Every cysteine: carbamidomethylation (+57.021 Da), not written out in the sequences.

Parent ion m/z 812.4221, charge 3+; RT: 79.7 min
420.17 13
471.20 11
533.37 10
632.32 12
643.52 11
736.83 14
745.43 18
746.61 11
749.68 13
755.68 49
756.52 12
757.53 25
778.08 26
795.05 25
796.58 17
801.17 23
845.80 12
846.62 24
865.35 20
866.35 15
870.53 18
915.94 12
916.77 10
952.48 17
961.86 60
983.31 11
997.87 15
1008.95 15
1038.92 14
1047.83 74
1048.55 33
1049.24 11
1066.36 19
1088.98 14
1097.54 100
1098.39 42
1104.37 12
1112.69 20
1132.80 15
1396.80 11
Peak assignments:
y(4) 420.17
y(5) 533.37
y(6) 632.32
y(7) 745.43
y(16)^2 865.35
y(17)^2 915.94
y(19)^2 1047.83
y(20)^2 1097.54
b(14)^2 796.58
b(15)^2 845.80
b(17)^2 952.48
b(18)^2 1008.95
b(19)^2 1066.36
b(8)^2 or b(13)-H2O^3 471.20
y(7) iso1 746.61
Top candidate: NKVTYTPHVDTGDYVIVIN[Deamidated]ASK
Conf.: 90%
Alternatives: none
Modifications: deamidation on N19
Error: +2.7 ppm
Share of listed intensity explained: 41%
Backbone bonds with an ion: 10 of 21
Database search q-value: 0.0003
From protein: Large ribosomal subunit protein uL13 (rplM, A6QJ60)
Position in protein: 41-62
Organism: Staphylococcus aureus
Precursor neutral mass: 2434.244 Da

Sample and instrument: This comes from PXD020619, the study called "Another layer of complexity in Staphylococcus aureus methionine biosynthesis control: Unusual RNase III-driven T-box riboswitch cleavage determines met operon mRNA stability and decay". organism=Staphylococcus aureus subsp. aureus str. Newman. Sample details: strain: Newman; material: cells; medium: chemically defined medium without methionine; treatment: methionine addition after methionine deprivation; dose: 10 mM methionine; time: 240 min after methionine addition; method: Orbitrap Elite, label-free. Digested with trypsin. Fragmentation was carried out by CID. Expect fragment mass errors of up to 0.5 m/z.